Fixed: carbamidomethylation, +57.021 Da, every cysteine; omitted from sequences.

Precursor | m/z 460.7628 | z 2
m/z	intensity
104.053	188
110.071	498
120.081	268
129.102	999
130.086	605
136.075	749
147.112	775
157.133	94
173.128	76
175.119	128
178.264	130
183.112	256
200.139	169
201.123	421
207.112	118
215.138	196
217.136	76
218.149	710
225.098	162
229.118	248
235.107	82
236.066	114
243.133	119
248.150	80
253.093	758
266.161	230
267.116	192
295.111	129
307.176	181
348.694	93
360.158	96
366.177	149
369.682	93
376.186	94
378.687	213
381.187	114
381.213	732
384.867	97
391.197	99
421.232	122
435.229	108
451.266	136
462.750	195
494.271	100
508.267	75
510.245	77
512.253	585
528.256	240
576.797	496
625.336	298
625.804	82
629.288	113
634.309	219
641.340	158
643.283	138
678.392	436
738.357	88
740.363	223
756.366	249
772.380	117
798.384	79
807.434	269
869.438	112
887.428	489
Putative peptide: IENIYIR
Certainty: 0.90
Modifications: none
Precursor error: -1.8 ppm
Cleavages seen: 4 of 6
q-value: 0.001
Identified fragments: immonium Y 136.075, y1 175.119, a2 215.138, b2 243.133, y3 451.266, y5 678.392, y6 807.434
Probable co-eluting peptide: LDHKFDLMYAK, charge 3, m/z 460.90; its peaks: y1 147.112, y2 218.149, b2 229.118, b3 366.177, y3 381.213, b4 494.271, y4 512.253, y5 625.336, b5 641.340, y6 740.363, b6 756.366, y7 887.428

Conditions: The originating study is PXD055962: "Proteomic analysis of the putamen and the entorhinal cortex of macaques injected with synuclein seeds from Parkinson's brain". Recorded for this sample: organism: Papio (baboon). Proteins were digested with trypsin. The instrument in this experiment was Orbitrap Fusion Lumos; ions were fragmented by HCD.